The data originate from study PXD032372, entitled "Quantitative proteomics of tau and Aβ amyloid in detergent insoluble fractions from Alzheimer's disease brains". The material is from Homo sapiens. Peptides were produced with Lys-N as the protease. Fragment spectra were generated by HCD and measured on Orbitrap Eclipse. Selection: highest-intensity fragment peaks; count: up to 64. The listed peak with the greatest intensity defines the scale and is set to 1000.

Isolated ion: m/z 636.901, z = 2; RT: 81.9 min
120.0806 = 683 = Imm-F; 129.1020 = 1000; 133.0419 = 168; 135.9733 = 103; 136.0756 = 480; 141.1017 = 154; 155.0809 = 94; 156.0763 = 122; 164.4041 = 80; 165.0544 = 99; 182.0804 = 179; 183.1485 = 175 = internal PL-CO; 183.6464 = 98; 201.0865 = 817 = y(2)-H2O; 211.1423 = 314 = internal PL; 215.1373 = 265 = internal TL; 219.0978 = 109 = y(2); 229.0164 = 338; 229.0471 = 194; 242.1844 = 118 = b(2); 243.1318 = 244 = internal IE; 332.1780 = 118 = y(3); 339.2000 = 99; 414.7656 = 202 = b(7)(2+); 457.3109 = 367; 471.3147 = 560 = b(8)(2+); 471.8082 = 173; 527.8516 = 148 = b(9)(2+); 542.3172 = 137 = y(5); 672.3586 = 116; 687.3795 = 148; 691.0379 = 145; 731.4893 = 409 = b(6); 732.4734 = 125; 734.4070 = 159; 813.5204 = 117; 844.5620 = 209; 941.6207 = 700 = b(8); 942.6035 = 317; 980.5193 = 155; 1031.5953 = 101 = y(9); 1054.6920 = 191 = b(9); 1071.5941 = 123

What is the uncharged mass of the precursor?
1271.787 Da, i.e. (m/z − 1.00728) × 2.

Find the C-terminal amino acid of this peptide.
Alanine (A)

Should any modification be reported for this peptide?
Nope.

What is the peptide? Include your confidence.
KIKTLFPLIEA 0.99

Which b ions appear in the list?
b2, b6, b7, b8 and b9.

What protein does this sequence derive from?
X-ray repair cross-complementing protein 5 (XRCC5, P13010), residues 532 to 542.